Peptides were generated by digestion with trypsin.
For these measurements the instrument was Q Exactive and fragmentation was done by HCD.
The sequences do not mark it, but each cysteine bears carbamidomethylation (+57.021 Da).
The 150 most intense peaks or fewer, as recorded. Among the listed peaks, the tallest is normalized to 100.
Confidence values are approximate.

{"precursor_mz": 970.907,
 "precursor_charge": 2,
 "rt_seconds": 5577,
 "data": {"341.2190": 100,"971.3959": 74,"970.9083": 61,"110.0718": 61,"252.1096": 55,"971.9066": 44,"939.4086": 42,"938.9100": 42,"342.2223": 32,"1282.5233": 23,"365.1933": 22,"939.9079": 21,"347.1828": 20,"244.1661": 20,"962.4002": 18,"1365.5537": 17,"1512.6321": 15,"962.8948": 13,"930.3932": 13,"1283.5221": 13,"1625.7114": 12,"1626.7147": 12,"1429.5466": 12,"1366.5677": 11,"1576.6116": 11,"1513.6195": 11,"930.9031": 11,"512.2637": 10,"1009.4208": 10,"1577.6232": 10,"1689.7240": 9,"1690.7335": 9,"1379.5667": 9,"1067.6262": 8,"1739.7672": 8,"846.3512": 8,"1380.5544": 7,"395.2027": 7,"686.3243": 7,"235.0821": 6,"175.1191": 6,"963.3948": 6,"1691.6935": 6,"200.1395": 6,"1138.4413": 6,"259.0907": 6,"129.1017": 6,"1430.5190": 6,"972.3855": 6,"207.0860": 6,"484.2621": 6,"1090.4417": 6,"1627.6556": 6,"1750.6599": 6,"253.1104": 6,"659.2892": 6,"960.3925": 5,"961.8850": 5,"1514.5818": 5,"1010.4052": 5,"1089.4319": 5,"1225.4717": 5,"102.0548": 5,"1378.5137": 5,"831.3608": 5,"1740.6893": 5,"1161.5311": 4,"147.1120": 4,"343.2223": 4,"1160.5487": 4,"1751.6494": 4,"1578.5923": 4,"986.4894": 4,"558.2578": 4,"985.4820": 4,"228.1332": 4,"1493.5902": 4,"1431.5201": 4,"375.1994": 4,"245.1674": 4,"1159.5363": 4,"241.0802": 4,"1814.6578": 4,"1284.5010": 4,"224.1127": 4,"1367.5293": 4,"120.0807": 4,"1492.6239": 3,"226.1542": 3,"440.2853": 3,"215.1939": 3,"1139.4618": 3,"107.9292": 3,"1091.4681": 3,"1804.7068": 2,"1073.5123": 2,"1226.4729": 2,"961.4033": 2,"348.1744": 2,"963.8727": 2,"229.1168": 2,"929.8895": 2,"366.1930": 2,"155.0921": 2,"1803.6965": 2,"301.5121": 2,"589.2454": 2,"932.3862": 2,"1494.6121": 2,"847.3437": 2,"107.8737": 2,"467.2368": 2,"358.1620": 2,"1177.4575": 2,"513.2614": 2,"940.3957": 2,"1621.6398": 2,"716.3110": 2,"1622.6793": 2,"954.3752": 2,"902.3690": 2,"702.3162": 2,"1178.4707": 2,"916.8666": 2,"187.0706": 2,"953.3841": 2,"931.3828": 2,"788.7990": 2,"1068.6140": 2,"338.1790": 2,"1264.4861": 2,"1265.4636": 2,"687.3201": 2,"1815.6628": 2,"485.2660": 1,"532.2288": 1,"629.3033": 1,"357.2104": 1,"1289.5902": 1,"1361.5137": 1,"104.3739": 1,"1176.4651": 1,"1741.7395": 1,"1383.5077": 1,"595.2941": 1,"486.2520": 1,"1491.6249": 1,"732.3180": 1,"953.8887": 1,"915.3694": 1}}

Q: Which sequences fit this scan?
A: HNLFM(+15.99)GSEYCGAYGYR
Est. probability: 99%

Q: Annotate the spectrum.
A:
175.1191  y1
338.1790  y2
395.2027  y3
558.2578  y4
629.3033  y5
686.3243  y6
846.3512  y7
1009.4208  y8
1138.4413  y9
1225.4717  y10
1282.5233  y11
1429.5466  y12
1576.6116  y13
788.7990  y13(2+)
1689.7240  y14
902.3690  y15(2+)
252.1096  b2
365.1933  b3
512.2637  b4
659.2892  b5
716.3110  b6
932.3862  b8
1264.4861  y11-H2O
1265.4636  y11-NH3
235.0821  b2-NH3
347.1828  b3-H2O
595.2941  b5-CH4SO
915.3694  b8-NH3
1365.5537  b12-H2O
224.1127  a2
484.2621  a4
938.9100  parent-CH4SO(2+)
961.8850  parent-H2O(2+)
962.4002  parent-NH3(2+)
970.9083  parent(2+)
200.1395  int NL-CO
228.1332  int NL
375.1994  int NLF
102.0548  imm(E)
110.0718  imm(H)
120.0807  imm(F)
253.1104  b2+i
366.1930  b3+i
485.2660  a4+i
939.4086  parent-CH4SO(2+)+i
939.9079  parent-CH4SO(2+)+2i
962.8948  parent-NH3(2+)+i
963.3948  parent-NH3(2+)+2i
1226.4729  y10+i
1283.5221  y11+i
1366.5677  b12-H2O+i
1577.6232  y13+i
1690.7335  y14+i
Another precursor seems to contribute: KVEESEEEESSDLEESSGEEVMVPPK, 3+, precursor 970.10. Ions: y1 147.1120, y2 244.1661, y3 341.2190, b3 357.2104, y4 440.2853, b4 486.2520, b13 1491.6249